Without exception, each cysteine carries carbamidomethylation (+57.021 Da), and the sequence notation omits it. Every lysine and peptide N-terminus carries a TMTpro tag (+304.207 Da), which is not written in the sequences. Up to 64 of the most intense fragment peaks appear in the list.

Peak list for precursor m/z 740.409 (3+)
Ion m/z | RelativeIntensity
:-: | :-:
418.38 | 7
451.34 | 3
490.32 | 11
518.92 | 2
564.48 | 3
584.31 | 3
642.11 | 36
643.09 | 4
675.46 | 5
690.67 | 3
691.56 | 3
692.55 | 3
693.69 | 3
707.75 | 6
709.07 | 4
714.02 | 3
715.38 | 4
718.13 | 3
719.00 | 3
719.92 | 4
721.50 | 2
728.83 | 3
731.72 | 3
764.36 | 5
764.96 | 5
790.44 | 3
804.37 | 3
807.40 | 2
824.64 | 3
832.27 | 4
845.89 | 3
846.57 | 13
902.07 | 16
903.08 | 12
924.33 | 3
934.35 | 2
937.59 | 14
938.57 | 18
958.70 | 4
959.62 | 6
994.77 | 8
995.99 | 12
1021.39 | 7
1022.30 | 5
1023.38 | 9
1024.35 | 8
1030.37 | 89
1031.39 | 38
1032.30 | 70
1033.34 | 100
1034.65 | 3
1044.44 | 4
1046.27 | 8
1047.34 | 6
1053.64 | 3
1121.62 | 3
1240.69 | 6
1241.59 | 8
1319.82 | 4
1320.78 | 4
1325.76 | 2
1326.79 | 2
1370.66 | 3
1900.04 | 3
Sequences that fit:
  IKEGMDMNYIIQR (99%)
Mods: only the fixed ones
Chemical formula: C85[13C]14H165N21[15N]4O27S2
Monoisotopic mass: 2218.2099 Da
From protein: SAP30-binding protein (SAP30BP, Q9UHR5)
Residues: 143-155
Annotation: y5 692.55; y7 +MN 937.59; y10 +GMD 1240.69; b1 +I 418.38; b3 2+ +KE 490.32; b6 2+ +GMD 642.11; b7 2+ +M 707.75; b12 2+ 1023.38; y5-NH3 675.46

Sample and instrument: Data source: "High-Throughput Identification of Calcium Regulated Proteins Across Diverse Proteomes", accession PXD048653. The sample material stems from Homo sapiens. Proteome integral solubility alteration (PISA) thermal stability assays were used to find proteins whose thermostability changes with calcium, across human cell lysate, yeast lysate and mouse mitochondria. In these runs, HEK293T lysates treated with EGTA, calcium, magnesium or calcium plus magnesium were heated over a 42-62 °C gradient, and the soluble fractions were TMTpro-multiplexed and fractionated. The sample: strain: HEK293T; material: cell lysate, soluble fraction after heating; treatment: thermal gradient 42-62 °C (PISA); fraction: 2. Protease: trypsin. The mass spectrometer used was Orbitrap Eclipse, with CID as the fragmentation method. Fragment m/z values are accurate only to about 0.5.